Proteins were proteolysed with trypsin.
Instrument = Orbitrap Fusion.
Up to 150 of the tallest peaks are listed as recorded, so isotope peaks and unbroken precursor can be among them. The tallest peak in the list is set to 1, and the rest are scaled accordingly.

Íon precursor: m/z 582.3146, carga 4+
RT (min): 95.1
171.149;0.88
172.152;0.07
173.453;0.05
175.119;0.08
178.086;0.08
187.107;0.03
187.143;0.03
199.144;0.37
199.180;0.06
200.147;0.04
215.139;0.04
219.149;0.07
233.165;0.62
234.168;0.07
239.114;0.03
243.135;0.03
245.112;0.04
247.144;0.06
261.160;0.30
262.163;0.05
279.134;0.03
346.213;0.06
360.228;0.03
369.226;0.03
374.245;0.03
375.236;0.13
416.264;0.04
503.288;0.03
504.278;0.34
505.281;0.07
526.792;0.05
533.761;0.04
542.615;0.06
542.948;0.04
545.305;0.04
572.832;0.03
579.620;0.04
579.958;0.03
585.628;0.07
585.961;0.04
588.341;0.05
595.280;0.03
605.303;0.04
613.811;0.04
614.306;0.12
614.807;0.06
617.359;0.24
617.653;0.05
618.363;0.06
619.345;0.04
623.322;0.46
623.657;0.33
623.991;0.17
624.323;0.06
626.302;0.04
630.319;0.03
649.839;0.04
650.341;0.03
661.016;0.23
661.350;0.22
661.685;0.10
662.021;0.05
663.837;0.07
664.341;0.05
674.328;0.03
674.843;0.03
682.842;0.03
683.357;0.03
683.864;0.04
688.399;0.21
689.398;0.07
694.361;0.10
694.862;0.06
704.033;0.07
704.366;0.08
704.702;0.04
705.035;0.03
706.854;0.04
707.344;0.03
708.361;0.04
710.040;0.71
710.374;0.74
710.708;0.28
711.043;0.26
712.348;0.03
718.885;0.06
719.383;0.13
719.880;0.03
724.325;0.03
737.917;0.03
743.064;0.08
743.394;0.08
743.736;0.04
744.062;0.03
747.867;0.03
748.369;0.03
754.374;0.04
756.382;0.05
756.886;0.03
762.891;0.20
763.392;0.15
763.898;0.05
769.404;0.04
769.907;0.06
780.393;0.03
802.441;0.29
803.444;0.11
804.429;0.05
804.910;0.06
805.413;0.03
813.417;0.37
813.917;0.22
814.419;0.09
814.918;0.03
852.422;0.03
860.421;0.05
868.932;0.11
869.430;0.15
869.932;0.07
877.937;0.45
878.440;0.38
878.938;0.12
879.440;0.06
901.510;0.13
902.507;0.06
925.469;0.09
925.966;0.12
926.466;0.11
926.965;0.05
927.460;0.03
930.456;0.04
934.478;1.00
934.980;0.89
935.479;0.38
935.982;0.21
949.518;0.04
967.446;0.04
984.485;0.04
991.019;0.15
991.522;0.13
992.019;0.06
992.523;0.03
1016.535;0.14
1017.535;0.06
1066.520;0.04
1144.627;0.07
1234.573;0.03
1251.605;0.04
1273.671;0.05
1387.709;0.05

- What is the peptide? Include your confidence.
  VVFIIETHNEKDVNALETVR
Est. probability: 0.99

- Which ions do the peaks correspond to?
  y16(2+): 934.478
y16(2+) 13C: 934.980
a2: 171.149
y18(3+) 13C: 710.374
y18(3+): 710.040
internal-FI-CO: 233.165
y16(3+): 623.322
y15(2+): 877.937
y15(2+) 13C: 878.440
y16(2+) 13C2: 935.479
b2: 199.144
y14(2+): 813.417
y4: 504.278
y16(3+) 13C: 623.657
internal-FI: 261.160
y7: 802.441
y18(3+) 13C2: 710.708
y18(3+) 13C3: 711.043
y5: 617.359
y17(3+): 661.016
y14(2+) 13C: 813.917
y17(3+) 13C: 661.350
y16(2+) 13C3: 935.982
y6: 688.399
y16(3+) 13C2: 623.991
y15-NH3(2+): 869.430
y17(2+): 991.019
y9: 1016.535
y3: 375.236
y17(2+) 13C: 991.522
y8: 901.510
y15(2+) 13C2: 878.938
y16-NH3(2+): 925.966
y15-H2O(2+): 868.932
y16-NH3(2+) 13C: 926.466
y7 13C: 803.444
y12(2+): 694.361
y17(3+) 13C2: 661.685
y14(2+) 13C2: 814.419
y16-H2O(2+): 925.469
y19(3+) 13C: 743.394
y1: 175.119
y19(3+): 743.064
y4 13C: 505.281
y6 13C: 689.398
internal-FI-CO 13C: 234.168
y15(3+): 585.628
y15-NH3(2+) 13C: 869.932
a2 13C: 172.152
internal-VF-CO: 219.149
y10: 1144.627
b3: 346.213
y15(2+) 13C3: 879.440
y12(2+) 13C: 694.862
y8 13C: 902.507
y5 13C: 618.363
y14-NH3(2+): 804.910
internal-VF: 247.144
y14(3+): 542.615
y9 13C: 1017.535
y17(2+) 13C2: 992.019
y16(3+) 13C3: 624.323
y17(3+) 13C3: 662.021
y16-NH3(2+) 13C2: 926.965
y11: 1273.671
y12: 1387.709
internal-FI 13C: 262.163
y14(3+) 13C: 542.948
internal-IE-CO: 215.139
b2 13C: 200.147
y15(3+) 13C: 585.961
y13-NH3(2+): 754.374
internal-FII: 374.245
internal-IE: 243.135
y17(2+) 13C3: 992.523
y14(2+) 13C3: 814.918
y14-NH3(2+) 13C: 805.413
internal-FIIE: 503.288
internal-VFI: 360.228
internal-TH: 239.114
y16-NH3(2+) 13C3: 927.460

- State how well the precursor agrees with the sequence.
  The m/z should be 582.3155 in theory, so the error is -1.5 ppm.

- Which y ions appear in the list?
  y1, y3, y4, y5, y6, y7, y8, y9, y10, y11, y12, y14, y15, y16, y17, y18 and y19.